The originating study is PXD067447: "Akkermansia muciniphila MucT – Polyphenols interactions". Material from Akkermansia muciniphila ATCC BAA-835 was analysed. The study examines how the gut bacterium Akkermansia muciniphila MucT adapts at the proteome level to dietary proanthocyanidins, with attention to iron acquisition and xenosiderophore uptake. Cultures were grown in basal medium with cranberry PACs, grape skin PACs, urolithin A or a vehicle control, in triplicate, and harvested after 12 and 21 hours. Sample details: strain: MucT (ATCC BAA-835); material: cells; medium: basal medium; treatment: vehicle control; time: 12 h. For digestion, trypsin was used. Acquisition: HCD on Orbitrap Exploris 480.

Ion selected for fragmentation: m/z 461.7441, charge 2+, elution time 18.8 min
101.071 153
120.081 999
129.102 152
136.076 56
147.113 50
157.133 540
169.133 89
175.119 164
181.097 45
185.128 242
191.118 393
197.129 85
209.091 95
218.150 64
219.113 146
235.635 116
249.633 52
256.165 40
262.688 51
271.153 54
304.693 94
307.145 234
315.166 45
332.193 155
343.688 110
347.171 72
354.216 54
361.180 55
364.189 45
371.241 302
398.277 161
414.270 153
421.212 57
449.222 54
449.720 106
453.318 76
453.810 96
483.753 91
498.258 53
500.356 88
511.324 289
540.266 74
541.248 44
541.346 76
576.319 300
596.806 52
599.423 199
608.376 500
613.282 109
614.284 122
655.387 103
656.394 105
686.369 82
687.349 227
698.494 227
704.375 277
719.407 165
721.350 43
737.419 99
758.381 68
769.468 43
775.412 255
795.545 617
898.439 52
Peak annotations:
m/z 147.113: y1
m/z 218.150: y2
m/z 332.193: y3
m/z 576.319: y5
m/z 704.375: y6
m/z 775.412: y7
m/z 219.113: b2
m/z 347.171: b3
m/z 129.102: y1-H2O
m/z 315.166: y3-NH3
m/z 687.349: y6-NH3
m/z 758.381: y7-NH3
m/z 191.118: a2
m/z 101.071: imm. Q
m/z 120.081: imm. F
Likeliest peptide: FAQLMNAK, probability 99%
Calculated mass: 921.4742 Da | Precursor error: -0.6 ppm | Bonds covered: 6 of 7 | Species: Akkermansia muciniphila | Precursor neutral mass: 921.474 Da
Likely also present: GRFHDLNGIPVR, 3+, precursor 460.92. Ions: y1 175.119, y3 371.241, b4 498.258, y5 541.346, b5 613.282, y6 655.387